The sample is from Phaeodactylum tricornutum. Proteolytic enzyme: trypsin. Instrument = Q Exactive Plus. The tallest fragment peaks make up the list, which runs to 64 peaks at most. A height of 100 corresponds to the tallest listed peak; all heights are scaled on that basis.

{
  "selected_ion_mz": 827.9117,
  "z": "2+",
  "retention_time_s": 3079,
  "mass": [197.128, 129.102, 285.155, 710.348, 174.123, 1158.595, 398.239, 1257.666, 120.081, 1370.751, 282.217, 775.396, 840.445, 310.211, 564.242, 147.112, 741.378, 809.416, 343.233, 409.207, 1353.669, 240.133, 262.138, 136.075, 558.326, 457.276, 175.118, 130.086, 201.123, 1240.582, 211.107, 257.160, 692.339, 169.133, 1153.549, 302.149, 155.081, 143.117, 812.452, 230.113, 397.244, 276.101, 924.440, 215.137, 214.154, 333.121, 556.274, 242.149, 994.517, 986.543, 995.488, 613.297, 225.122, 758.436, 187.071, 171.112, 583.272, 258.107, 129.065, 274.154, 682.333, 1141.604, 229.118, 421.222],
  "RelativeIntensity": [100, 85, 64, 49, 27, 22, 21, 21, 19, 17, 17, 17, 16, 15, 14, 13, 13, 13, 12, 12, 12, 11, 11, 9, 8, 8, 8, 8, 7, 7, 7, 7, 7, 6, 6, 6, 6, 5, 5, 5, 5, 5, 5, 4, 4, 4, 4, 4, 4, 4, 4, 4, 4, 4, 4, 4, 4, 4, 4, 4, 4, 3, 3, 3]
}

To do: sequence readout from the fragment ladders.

Precursor m/z = 827.9117, charge = 2+, neutral mass = 1653.809 Da.

Starting from water plus a proton (19.018), the y series reads from the C-terminus:
y1 147.112: +128.094 = K
y2 262.138: +115.026 = D
y3 409.207: +147.069 = F
y4 556.274: +147.067 = F
y5 613.297: +57.023 = G
y6 710.348: +97.051 = P
y7 809.416: +99.068 = V
y8 924.440: +115.024 = D
y9 995.488: +71.048 = A
y11 1153.549: +158.061 = a gap, perhaps A + S, or G + T
y12 1240.582: +87.033 = S
y13 1353.669: +113.087 = L/I
From: last y ion; to: whole peptide (MH+); difference: 301.15 = an open gap

b fragments, read from the N-terminus, starting with one proton (1.007):
b1 171.112: +170.105 = L/I with the terminal +57.02
b2 302.149: +131.037 = M

Combined: [Carbamidomethyl]-LMLS{158.061}ADVPGFFDK. These steps give only the mass of each gap. L = Leu or Ile.

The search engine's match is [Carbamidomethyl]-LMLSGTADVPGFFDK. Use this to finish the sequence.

158.061 = GT (calculated 158.069)
Calculated mass 1653.807 Da; observed 1653.809 Da.

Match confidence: highly likely
Peak annotations: {"129.102": "y(1)-H2O", "710.348": "y(6)", "120.081": "immonium F", "564.242": "internal PGFFD", "147.112": "y(1)", "809.416": "y(7)", "409.207": "y(3)", "1353.669": "y(13)", "262.138": "y(2)", "130.086": "y(1)-NH3", "1240.582": "y(12)", "692.339": "y(6)-H2O", "1153.549": "y(11)", "302.149": "b(2)", "143.117": "a(1)", "230.113": "internal GTA", "924.440": "y(8)", "556.274": "y(4)", "995.488": "y(9)", "613.297": "y(5)", "171.112": "b(1)", "274.154": "a(2)"}